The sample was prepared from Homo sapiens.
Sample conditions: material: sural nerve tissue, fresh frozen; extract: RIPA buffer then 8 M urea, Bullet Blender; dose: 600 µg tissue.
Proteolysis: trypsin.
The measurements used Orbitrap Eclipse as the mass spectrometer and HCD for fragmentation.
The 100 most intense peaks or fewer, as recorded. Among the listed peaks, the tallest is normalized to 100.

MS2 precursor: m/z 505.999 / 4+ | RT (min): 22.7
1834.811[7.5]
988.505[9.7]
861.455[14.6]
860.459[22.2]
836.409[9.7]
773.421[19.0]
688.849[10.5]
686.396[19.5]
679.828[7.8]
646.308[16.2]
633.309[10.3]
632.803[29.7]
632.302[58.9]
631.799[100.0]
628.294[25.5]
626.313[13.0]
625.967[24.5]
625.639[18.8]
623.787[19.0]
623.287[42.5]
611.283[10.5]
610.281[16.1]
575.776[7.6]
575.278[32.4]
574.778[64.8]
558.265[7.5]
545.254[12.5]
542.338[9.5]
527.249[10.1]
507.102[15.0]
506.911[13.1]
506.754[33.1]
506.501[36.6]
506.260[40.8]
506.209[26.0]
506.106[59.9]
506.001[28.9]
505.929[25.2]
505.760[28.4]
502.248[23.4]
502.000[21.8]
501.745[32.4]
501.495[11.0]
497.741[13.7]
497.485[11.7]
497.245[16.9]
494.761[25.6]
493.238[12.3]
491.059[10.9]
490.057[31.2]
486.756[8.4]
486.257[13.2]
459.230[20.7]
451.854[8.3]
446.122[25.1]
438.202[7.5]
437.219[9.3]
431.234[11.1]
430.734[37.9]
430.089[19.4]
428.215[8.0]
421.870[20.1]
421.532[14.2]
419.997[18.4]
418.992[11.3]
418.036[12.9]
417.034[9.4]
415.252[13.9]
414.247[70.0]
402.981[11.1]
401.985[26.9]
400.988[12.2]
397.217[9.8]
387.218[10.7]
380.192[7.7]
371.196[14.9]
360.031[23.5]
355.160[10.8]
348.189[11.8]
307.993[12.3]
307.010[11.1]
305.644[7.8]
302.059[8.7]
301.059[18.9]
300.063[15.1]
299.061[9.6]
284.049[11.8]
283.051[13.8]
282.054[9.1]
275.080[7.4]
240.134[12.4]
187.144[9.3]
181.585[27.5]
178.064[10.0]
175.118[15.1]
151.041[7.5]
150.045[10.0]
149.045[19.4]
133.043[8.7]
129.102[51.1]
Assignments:
| m/z | ion |
|---|---|
| 175.118 | y1 |
| 414.247 | y4 |
| 542.338 | y5 |
| 686.396 | y7 |
| 773.421 | y8 |
| 387.218 | y8++ |
| 860.459 | y9 |
| 430.734 | y9++ |
| 988.505 | y10 |
| 494.761 | y10++ |
| 574.778 | y11++ |
| 631.799 | y12++ |
| 421.532 | y12+++ |
| 459.230 | y13+++ |
| 545.254 | b5 |
| 646.308 | b6 |
| 380.192 | b7++ |
| 437.219 | b8++ |
| 397.217 | y4-NH3 |
| 486.257 | y10-NH3++ |
| 623.287 | y12-NH3++ |
| 679.828 | y13-NH3++ |
| 240.134 | b2-H2O |
| 355.160 | b3-H2O |
| 527.249 | b5-H2O |
| 628.294 | b6-H2O |
| 371.196 | b7-H2O++ |
| 428.215 | b8-H2O++ |
| 501.495 | parent-H2O++++ |
| 501.745 | parent-NH3++++ |
| 506.001 | parent++++ |
| 275.080 | NC[Carbamidomethyl] internal |
| 133.043 | imm C(cam) |
| 415.252 | y4 iso1 |
| 421.870 | y12+++ iso1 |
| 431.234 | y9++ iso1 |
| 486.756 | y10-NH3++ iso1 |
| 502.000 | parent-NH3++++ iso1 |
| 502.248 | parent-NH3++++ iso2 |
| 575.278 | y11++ iso1 |
| 575.776 | y11++ iso2 |
| 623.787 | y12-NH3++ iso1 |
| 632.302 | y12++ iso1 |
| 632.803 | y12++ iso2 |
| 633.309 | y12++ iso3 |
| 861.455 | y9 iso1 |
Candidate: EKDTATLNC[Carbamidomethyl]QSSGSKPAAR (very high)
Modified residues: carbamidomethylation on C9
Molecular formula: C80H137N27O32S
Calculated mass: 2019.9644 Da
Organism: Homo sapiens
Residues the ladder does not order: E1-A5, G13-S14, P16-A18